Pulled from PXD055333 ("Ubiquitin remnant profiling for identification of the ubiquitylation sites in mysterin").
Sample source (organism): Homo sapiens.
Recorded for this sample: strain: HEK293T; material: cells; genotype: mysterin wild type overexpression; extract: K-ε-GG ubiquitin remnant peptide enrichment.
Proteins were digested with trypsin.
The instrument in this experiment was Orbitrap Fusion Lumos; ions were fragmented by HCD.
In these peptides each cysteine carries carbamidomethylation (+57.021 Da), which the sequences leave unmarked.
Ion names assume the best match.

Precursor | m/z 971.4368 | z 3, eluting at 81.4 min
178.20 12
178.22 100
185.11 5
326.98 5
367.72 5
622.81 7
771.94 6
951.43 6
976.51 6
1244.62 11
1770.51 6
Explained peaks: 622.81 is y(11)^2 | 951.43 is y(8) | 1244.62 is y(11)
Peptide matches:
  EEDPYMDTTLK[+114.0429]ACPPVSMDVCALR, probability 60%
  another sequence or form, probability 40%